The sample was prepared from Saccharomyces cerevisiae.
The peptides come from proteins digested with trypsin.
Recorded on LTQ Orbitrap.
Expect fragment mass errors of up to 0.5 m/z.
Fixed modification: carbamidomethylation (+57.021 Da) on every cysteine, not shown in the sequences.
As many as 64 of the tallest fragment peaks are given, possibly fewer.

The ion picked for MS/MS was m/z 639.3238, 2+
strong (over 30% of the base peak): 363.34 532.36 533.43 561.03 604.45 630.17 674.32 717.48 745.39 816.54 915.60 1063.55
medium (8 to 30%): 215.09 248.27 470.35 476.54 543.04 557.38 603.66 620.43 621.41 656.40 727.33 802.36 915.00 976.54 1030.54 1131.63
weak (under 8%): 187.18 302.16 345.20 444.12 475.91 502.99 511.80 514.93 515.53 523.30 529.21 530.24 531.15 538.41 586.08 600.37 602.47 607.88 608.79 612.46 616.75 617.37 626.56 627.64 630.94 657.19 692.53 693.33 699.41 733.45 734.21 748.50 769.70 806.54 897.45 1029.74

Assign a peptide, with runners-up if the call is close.
DVSCVIAGLDTK (confidence 0.99)

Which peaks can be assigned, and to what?
y2 +TK 248.27, y3 +D 363.34, y4 +L 476.54, y5 +G 533.43, y6 +A 604.45, y7 +I 717.48, y8 +V 816.54, y9 +C 976.54, y10 +S 1063.55, y10^2+ 532.36, b2 +DV 215.09, b3 +S 302.16, b5 +CV 561.03, b6 +I 674.32, b7 +A 745.39, b8 +G 802.36, b9 +L 915.60, b10 +D 1030.54, b11 +T 1131.63, y3-H2O 345.20, y7-H2O 699.41, b4-H2O 444.12, b5-H2O 543.04, b6-H2O 656.40, b7-H2O 727.33, b9-H2O 897.45, a2 187.18, precursor-H2O^2+ 630.17

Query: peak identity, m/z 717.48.
Identity of m/z 717.48: y7 - the last 7 residues (IAGLDTK), charge 1+.